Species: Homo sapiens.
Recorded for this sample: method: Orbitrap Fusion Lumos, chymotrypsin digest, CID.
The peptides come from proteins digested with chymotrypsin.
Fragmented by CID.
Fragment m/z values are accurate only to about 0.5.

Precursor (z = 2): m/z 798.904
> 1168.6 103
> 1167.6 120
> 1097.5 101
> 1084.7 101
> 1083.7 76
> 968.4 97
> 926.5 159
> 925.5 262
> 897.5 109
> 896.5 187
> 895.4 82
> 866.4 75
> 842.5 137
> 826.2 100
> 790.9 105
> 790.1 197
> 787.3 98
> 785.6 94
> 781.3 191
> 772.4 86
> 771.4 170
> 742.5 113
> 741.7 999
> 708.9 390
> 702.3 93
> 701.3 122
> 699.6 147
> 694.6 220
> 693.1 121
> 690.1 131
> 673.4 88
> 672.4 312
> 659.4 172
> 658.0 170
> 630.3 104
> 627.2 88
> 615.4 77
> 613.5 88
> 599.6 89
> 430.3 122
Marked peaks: 430.3 -> y_4; 615.4 -> y_6; 627.2 -> b_6; 672.4 -> y_7; 673.4 -> y_7+i; 693.1 -> y_14^2; 741.7 -> y_15^2; 771.4 -> y_8; 772.4 -> y_8+i; 790.1 -> parent-18^2; 842.5 -> y_9; 925.5 -> b_9; 926.5 -> b_9+i; 1083.7 -> y_11; 1167.6 -> b_12; 1168.6 -> b_12+i
Ranked matches:
- DPADDLKAVGGKPAGW, probability 99%
Modifications: none
Theoretical neutral mass: 1595.7944 Da
Matched intensity: 50%
Backbone bonds with an ion: 9 of 15
Protein match: IgGFc-binding protein (FCGBP, Q9Y6R7)
Peptide ends: one end was not made by the enzyme
Order not fixed by the main ion series: A3-D5, G11-K12, P13-W16